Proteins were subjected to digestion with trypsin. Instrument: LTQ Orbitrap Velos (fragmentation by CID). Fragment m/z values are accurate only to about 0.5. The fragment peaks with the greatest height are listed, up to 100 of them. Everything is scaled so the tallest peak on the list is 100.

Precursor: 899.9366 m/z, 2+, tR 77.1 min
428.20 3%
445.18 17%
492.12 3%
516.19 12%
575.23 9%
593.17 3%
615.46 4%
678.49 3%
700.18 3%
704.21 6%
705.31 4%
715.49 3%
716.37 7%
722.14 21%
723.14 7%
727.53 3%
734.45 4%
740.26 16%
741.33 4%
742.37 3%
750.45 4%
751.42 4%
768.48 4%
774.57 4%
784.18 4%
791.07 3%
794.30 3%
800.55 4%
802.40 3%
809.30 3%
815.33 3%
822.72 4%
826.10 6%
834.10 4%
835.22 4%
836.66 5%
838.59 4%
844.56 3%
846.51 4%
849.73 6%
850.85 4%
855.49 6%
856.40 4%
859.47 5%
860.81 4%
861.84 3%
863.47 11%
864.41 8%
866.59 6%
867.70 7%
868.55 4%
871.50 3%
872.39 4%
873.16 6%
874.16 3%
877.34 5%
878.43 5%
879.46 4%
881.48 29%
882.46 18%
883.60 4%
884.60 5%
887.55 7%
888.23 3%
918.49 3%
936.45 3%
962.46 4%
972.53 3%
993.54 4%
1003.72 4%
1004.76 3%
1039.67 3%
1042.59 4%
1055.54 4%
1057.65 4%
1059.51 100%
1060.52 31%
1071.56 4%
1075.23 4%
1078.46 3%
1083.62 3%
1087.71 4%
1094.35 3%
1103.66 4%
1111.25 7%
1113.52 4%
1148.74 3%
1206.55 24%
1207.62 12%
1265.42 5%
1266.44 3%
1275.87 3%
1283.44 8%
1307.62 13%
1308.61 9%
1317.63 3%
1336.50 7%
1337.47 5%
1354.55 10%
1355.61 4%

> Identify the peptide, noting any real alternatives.
GDGDFTFPVFTVAPSNK
Est. probability: 99%

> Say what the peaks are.
m/z 445.18: y4
m/z 492.12: b5
m/z 516.19: y5
m/z 575.23: b6-H2O
m/z 593.17: b6
m/z 716.37: y7
m/z 722.14: b7-H2O
m/z 723.14: b7-H2O M+1
m/z 740.26: b7
m/z 741.33: b7 M+1
m/z 863.47: y8
m/z 864.41: y8 M+1
m/z 962.46: y9
m/z 1059.51: y10
m/z 1060.52: y10 M+1
m/z 1206.55: y11
m/z 1207.62: y11 M+1
m/z 1283.44: b12
m/z 1307.62: y12
m/z 1308.61: y12 M+1
m/z 1336.50: b13-H2O
m/z 1337.47: b13-H2O M+1
m/z 1354.55: b13
m/z 1355.61: b13 M+1

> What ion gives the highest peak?
The peak at m/z 1059.51 belongs to y10, i.e. the last 10 residues (PVFTVAPSNK), charge 1+.